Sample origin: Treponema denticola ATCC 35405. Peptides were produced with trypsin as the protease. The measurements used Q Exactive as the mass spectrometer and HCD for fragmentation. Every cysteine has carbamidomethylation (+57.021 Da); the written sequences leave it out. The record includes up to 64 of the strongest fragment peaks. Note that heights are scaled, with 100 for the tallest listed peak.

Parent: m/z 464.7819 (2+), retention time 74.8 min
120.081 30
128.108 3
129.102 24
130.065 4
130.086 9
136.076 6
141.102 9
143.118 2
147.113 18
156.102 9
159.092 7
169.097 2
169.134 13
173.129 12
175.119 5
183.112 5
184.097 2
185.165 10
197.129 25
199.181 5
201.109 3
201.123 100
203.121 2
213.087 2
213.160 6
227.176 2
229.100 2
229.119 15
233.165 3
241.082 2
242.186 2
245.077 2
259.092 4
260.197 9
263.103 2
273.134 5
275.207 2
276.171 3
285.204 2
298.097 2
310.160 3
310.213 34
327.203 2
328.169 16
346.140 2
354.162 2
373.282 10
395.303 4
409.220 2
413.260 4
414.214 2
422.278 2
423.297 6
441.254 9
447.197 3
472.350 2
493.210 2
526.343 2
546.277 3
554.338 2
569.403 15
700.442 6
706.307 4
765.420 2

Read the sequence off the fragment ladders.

The precursor m/z of 464.7819 at charge 2+ translates to a neutral mass of 927.549 Da.

The y series is read from the C-terminus and starts from water plus a proton (19.018):
y1 147.113: +128.095 = K
y2 260.197: +113.084 = L/I
y3 373.282: +113.085 = L/I
y4 472.350: +99.068 = V
y5 569.403: +97.053 = P
y6 700.442: +131.039 = M
From the final y ion to the full peptide (MH+): 228.11 = a mass that would fit D + L/I, or E + V

These steps get as far as {228.11}MPVLLK, leaving the gaps open. Any L could be I.

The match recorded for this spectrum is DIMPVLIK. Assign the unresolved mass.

228.11 Da is DI, whose residues add up to 228.111.
Total: 927.546 Da calculated, 927.549 Da from the precursor.

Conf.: 99%
Identified fragments: {"y1": 147.113, "y2": 260.197, "y3": 373.282, "y4": 472.350, "y5": 569.403, "y5++": 285.204, "y6": 700.442, "b2": 229.119, "y1-H2O": 129.102, "y1-NH3": 130.086, "y2-H2O": 242.186, "a2": 201.123, "internal PVL": 310.213, "internal MPV": 328.169, "internal PVLI": 423.297, "internal IMPV": 441.254}